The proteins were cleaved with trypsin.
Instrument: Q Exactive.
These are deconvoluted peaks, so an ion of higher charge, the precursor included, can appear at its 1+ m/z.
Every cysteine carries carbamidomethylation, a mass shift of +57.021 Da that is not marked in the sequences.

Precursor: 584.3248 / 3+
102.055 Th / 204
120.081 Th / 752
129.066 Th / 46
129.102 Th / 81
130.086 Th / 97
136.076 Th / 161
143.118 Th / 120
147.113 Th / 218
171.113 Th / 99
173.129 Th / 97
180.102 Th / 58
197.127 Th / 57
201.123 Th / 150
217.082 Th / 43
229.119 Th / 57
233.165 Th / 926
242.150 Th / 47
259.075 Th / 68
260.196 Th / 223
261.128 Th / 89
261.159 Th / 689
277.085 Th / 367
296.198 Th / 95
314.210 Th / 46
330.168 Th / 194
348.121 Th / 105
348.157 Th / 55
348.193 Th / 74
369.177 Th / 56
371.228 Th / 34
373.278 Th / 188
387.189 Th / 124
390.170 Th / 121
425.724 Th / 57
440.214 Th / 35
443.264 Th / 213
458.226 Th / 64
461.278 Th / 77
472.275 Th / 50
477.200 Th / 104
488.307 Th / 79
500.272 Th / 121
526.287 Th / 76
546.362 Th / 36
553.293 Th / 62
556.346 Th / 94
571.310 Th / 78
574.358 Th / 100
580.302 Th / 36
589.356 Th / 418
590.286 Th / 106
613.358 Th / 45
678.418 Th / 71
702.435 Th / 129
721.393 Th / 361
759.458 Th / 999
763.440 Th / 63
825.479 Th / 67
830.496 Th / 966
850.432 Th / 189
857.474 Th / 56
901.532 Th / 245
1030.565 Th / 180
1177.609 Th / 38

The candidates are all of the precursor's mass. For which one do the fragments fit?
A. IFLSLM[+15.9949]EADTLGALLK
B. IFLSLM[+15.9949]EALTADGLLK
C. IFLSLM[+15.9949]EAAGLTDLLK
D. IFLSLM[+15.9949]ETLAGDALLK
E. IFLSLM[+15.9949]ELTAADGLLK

IFLSLM[+15.9949]EAAGLTDLLK, listed as C.

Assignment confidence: 99%
Fragment annotation: {"102.055": "imm. E", "120.081": "imm. F", "129.066": "internal AG", "129.102": "y_1-H2O+", "130.086": "y_1-NH3+", "143.118": "internal GL-CO", "147.113": "y_1+", "171.113": "internal GL", "173.129": "internal LS-CO", "201.123": "internal LS", "217.082": "internal TD", "229.119": "internal DL", "233.165": "a_2+", "242.150": "internal AGL", "259.075": "internal M[+15.9949]E-H2O", "260.196": "y_2+", "261.128": "internal LM[+15.9949]", "261.159": "b_2+", "277.085": "internal M[+15.9949]E", "348.121": "internal M[+15.9949]EA", "348.157": "internal SLM[+15.9949]", "348.193": "internal FLS", "371.228": "y_7-H2O++", "373.278": "y_3+", "387.189": "internal GLTD", "390.170": "internal LM[+15.9949]E", "443.264": "b_4-H2O+", "461.278": "b_4+", "477.200": "internal SLM[+15.9949]E", "488.307": "y_4+", "546.362": "a_5+", "556.346": "b_5-H2O+", "574.358": "b_5+", "580.302": "y_11-H2O++", "589.356": "y_5+", "702.435": "y_6+", "721.393": "b_6+", "759.458": "y_7+", "830.496": "y_8+", "850.432": "b_7+", "857.474": "b_8-CH4SO+", "901.532": "y_9+", "1030.565": "y_10+", "1177.609": "y_11+"}